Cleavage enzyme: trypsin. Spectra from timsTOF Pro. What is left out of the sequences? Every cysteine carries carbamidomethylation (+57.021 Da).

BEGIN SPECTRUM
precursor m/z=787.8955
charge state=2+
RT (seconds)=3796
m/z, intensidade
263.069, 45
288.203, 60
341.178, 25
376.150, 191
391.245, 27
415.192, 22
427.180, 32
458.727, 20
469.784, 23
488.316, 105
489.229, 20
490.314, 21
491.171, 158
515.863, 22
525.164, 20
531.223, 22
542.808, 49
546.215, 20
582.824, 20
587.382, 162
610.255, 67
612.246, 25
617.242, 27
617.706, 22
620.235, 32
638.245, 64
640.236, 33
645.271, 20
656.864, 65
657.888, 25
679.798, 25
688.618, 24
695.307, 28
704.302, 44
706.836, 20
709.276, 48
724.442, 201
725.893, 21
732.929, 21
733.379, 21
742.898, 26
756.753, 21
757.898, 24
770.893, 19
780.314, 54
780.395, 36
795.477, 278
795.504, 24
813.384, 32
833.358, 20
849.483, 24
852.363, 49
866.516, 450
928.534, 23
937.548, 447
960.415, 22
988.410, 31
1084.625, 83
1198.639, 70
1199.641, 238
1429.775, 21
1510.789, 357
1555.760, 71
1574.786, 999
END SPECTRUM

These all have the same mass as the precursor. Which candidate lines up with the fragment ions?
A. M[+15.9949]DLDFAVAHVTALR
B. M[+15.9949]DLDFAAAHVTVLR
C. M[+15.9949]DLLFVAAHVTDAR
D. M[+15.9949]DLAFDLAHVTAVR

Candidate B: M[+15.9949]DLDFAAAHVTVLR.

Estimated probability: 99%
Fragment assignments: [(1574.786, "prec"), (866.516, "y8"), (937.548, "y9"), (795.477, "y7"), (1199.641, "y11"), (724.442, "y6"), (376.150, "b3"), (587.382, "y5"), (491.171, "b4"), (488.316, "y4"), (1084.625, "y10"), (656.864, "y12²⁺"), (638.245, "b5"), (288.203, "y2"), (780.314, "b7"), (542.808, "y10²⁺"), (709.276, "b6"), (263.069, "b2"), (620.235, "b5-H2O"), (427.180, "b4-CH4SO"), (988.410, "b9"), (849.483, "y8-NH3"), (960.415, "a9"), (833.358, "b8-H2O")]